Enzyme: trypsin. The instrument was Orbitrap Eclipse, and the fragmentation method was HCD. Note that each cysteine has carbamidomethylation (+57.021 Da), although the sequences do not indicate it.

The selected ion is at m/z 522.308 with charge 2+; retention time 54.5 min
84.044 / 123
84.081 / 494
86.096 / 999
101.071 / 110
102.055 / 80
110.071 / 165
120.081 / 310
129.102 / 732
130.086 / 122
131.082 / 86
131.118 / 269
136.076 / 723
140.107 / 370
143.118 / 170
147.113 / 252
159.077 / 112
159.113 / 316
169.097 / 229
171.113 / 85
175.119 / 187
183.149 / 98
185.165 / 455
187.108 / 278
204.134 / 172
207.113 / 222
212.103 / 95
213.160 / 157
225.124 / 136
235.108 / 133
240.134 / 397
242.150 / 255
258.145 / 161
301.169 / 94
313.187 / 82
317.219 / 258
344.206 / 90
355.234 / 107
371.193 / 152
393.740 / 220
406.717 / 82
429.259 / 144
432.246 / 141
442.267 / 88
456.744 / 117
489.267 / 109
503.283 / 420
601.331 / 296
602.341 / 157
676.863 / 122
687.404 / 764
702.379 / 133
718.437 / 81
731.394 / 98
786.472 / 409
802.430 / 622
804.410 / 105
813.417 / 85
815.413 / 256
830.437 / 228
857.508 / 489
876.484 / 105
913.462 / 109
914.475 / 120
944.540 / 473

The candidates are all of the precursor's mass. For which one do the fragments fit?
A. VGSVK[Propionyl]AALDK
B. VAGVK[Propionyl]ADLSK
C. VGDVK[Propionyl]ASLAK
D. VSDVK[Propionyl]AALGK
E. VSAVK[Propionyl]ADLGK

E fits best. Matched b and y ion counts: 2 for A, 3 for B, 3 for C, 7 for D and 14 for E.

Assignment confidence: 90%
Ions assigned:
  84.081 K-NH3 immonium
  86.096 L/I immonium
  129.102 y(1)-H2O
  130.086 y(1)-NH3
  131.082 internal SA-CO
  143.118 internal AV-CO
  147.113 y(1)
  159.077 internal SA
  159.113 a(2)
  169.097 b(2)-H2O
  171.113 internal AV
  187.108 b(2)
  204.134 y(2)
  240.134 b(3)-H2O
  258.145 b(3)
  317.219 y(3)
  344.206 y(6)++
  355.234 internal AVK[Propionyl]
  371.193 internal K[Propionyl]AD
  393.740 y(7)++
  429.259 y(8)++
  432.246 y(4)
  442.267 internal SAVK[Propionyl]
  503.283 y(5)
  687.404 y(6)
  786.472 y(7)
  857.508 y(8)
  944.540 y(9)